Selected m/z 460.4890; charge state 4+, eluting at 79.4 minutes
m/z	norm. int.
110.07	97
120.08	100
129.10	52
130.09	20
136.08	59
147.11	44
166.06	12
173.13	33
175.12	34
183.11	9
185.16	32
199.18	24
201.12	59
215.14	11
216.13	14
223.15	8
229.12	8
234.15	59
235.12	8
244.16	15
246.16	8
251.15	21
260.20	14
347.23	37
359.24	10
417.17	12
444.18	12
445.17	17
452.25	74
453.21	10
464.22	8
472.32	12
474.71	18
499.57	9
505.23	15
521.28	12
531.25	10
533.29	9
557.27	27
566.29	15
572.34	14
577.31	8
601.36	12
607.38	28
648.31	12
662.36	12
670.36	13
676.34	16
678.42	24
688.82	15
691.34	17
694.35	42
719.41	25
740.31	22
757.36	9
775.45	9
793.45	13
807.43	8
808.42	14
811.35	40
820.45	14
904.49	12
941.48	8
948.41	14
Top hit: IVLHSLDLHANC(+57.02)YQR (0.99)
Modified residues: carbamidomethylation on C12; Chemical formula: C80H127N25O23S; Precursor mass error: +0.6 ppm; Cleavages seen: 7 of 14; Protein match: tRNA (guanine(26)-N(2))-dimethyltransferase (Trmt1, Q3TX08)
Peak assignments:
imm. H 110.07
imm. Y 136.08
y1 175.12
a2 185.16
internal-HSLD 453.21
y7++ 474.71
y12+++ 505.23
y8++ 531.25
y11++ 688.82
y5 740.31
y12++ 757.36
y6 811.35
y7 948.41

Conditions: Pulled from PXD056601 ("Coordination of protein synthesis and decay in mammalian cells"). This sample is of Mus musculus origin. Digestion protease: trypsin. Peptides were fragmented with HCD and the spectra were recorded on Orbitrap Exploris 480.